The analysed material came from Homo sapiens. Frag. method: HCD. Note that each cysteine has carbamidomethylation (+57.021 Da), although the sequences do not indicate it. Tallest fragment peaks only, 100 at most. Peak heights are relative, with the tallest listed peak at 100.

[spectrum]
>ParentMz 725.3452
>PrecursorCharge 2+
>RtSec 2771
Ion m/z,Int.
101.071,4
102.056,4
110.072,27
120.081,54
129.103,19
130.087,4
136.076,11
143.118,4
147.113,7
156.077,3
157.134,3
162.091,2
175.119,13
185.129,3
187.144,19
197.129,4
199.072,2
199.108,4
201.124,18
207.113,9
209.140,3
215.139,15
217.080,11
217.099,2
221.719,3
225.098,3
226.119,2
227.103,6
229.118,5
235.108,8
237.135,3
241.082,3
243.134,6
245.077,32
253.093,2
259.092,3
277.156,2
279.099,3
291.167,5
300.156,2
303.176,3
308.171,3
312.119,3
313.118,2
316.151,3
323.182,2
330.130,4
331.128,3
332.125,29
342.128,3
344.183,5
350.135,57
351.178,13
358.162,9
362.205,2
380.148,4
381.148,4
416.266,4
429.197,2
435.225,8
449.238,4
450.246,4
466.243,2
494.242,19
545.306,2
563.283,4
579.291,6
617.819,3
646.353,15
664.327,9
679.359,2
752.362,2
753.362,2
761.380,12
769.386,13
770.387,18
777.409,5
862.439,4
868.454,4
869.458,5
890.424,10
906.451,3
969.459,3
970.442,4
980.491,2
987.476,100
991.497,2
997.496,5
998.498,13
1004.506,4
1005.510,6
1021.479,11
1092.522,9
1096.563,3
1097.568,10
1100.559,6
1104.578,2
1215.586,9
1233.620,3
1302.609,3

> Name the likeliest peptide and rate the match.
FSDLPEDTELQR
Estimated probability: 99%

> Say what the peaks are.
101.071 -> Q immonium | 102.056 -> E immonium | 120.081 -> F immonium | 175.119 -> y1 | 199.108 -> PE-CO internal | 201.124 -> DL-CO internal | 207.113 -> a2 | 215.139 -> EL-CO internal | 217.099 -> b2-H2O | 227.103 -> PE internal | 229.118 -> DL internal | 235.108 -> b2 | 243.134 -> EL internal | 245.077 -> ED internal | 303.176 -> y2 | 316.151 -> SDL internal | 332.125 -> b3-H2O | 342.128 -> PED internal | 344.183 -> TEL internal | 350.135 -> b3 | 416.266 -> y3 | 494.242 -> y8²⁺ | 545.306 -> y4 | 646.353 -> y5 | 761.380 -> y6 | 890.424 -> y7 | 969.459 -> y8-H2O | 970.442 -> y8-NH3 | 987.476 -> y8 | 1100.559 -> y9 | 1215.586 -> y10 | 1302.609 -> y11

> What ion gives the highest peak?
m/z 987.476 is assigned as y8, that is, the last 8 residues (PEDTELQR), charge 1+.

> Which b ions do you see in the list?
b2 and b3.

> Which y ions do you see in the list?
y1, y2, y3, y4, y5, y6, y7, y8, y9, y10 and y11.